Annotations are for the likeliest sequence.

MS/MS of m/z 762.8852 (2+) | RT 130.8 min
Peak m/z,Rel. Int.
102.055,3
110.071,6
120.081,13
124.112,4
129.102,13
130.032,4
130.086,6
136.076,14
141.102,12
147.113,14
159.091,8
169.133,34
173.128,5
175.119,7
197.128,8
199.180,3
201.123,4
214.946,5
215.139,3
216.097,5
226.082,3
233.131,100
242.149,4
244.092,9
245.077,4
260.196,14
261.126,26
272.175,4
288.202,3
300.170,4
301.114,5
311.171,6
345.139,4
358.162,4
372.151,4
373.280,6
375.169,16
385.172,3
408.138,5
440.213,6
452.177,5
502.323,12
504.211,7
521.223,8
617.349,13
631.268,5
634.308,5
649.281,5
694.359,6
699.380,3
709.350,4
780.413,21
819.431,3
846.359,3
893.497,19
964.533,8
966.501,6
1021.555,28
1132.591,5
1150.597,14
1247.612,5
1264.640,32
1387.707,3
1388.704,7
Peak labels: none
Sequences that fit: unidentified

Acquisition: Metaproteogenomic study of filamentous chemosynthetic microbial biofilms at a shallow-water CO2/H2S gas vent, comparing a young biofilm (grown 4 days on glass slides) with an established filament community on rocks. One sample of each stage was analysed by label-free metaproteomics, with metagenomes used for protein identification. Recorded for this sample: organism: microbial mat metagenome (Epsilon- and Gammaproteobacteria); material: filamentous microbial biofilm; setting: shallow-water marine gas vent, about 3 m depth; extract: total protein, Laemmli buffer and urea, in-gel trypsin digest; method: label-free nanoLC-MS/MS, C18, Q Exactive HF, data-dependent acquisition. The sample was digested using trypsin.